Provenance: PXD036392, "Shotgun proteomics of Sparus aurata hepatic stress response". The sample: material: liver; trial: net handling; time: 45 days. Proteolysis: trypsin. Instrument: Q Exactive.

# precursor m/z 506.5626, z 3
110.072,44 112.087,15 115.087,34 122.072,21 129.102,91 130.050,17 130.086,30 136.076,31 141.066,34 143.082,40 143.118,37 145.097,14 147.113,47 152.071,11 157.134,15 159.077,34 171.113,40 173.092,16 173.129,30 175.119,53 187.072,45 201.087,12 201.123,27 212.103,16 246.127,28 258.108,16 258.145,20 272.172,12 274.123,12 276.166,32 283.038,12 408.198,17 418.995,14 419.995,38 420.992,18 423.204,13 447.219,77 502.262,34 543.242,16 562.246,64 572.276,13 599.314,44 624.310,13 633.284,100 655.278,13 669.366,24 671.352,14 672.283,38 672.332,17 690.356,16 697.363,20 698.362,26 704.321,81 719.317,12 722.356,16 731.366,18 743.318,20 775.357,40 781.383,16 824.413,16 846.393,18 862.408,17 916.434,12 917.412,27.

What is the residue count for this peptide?
The peptide has 16 residues.

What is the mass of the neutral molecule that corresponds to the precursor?
1516.666 Da. Working: subtract the proton mass 1.00728 from the m/z, then multiply by 3.

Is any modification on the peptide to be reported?
No reportable modification.

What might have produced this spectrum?
VAADGEEAAAADGNEK
P(correct): 99%
Also possible: none found

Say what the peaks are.
129.102  y1-H2O
130.086  y1-NH3
143.118  a2
147.113  y1
171.113  b2
258.108  AAD internal
258.145  y2-H2O
447.219  y4
543.242  b6
562.246  y5
633.284  y6
672.283  b7
704.321  y7
743.318  b8
775.357  y8
846.393  y9